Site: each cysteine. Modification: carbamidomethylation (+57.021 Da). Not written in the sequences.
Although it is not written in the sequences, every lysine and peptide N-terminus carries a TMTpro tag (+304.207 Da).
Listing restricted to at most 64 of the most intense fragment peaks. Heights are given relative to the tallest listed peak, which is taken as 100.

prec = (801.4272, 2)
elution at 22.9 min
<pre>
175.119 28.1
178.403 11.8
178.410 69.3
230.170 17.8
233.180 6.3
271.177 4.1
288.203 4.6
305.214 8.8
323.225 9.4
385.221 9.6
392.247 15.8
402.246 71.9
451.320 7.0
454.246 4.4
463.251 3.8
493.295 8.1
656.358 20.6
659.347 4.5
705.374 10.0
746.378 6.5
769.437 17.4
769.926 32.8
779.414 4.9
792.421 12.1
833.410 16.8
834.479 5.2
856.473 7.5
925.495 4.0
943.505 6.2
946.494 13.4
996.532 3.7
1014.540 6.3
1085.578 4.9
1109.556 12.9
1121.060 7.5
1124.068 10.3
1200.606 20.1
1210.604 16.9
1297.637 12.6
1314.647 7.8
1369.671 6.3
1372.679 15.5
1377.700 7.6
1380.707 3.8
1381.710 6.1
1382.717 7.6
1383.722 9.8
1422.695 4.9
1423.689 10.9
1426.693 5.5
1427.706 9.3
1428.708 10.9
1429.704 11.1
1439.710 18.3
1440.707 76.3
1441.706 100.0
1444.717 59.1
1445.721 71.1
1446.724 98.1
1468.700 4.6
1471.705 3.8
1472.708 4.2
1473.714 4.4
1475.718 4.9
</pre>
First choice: STYISSAADNIR (confidence 0.99)
Mods: only the fixed ones
Chemical formula: C62[13C]7H113N17[15N]2O24
Precursor error: +1.1 ppm
Matched intensity: 30%
Backbone bonds with an ion: 11 of 11
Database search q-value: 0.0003
Protein match: Golgin subfamily A member 5 (GOLGA5, Q8TBA6)
Location: 60-71
Species: Homo sapiens
Neutral mass: 1600.840 Da
Fragment ions: 175.12 -> y1, 271.18 -> y2-NH3, 288.20 -> y2, 305.21 -> intact tag, 385.22 -> y3-NH3, 392.25 -> b1, 402.25 -> y3, 493.30 -> b2, 656.36 -> b3, 659.35 -> y6, 746.38 -> y7, 769.44 -> b4, 792.42 -> precursor-H2O(2+), 833.41 -> y8, 856.47 -> b5, 925.50 -> b6-H2O, 943.51 -> b6, 946.49 -> y9, 996.53 -> b7-H2O, 1014.54 -> b7, 1085.58 -> b8, 1109.56 -> y10, 1200.61 -> b9, 1210.60 -> y11, 1314.65 -> b10

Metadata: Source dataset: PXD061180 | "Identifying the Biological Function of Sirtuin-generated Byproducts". The sample is from Homo sapiens. Recorded for this sample: strain: HCT116; material: cell lysate; extract: soluble fraction after 48-58 °C heat gradient; multiplexed treatments: water control, O-acetyl-ADP-ribose, ADP-ribose, nicotinamide, NAD, AMP (1 mM each). Proteins were cut into peptides with trypsin. Spectra were acquired by HCD fragmentation; the instrument was Orbitrap Fusion Lumos.